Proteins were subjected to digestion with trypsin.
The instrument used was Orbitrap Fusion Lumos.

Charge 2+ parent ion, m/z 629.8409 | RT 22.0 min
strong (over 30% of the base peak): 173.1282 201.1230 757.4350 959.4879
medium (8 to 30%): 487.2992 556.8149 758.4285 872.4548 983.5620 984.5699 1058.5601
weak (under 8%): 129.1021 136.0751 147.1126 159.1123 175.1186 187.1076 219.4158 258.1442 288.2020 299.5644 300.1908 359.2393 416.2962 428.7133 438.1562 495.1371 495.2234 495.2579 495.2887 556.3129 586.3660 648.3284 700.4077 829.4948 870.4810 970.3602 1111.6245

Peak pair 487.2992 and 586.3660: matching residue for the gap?
Spacing 99.0668 -> valine (V), residue mass 99.0684.

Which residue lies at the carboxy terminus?
Arginine (R).

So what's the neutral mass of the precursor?
A neutral mass of 1257.667 Da follows from (m/z − 1.00728) × 2.

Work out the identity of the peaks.
y1 +R at 175.12, y2 +I at 288.20, y3 +A at 359.24, y4 +Q at 487.30, y5 +V at 586.37, y6 +N at 700.41, y7 +G at 757.44, y8 +D at 872.45, y9 +S at 959.49, y10 +V at 1058.56, b2 +SL at 201.12, b3 +V at 300.19, a2 at 173.13, int. VS-CO at 159.11, int. VS at 187.11

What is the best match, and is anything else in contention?
SLVSDGNVQAIR 99%

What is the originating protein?
Uncharacterized protein (SS50377_13909, V6LMS2), residues 40 to 51.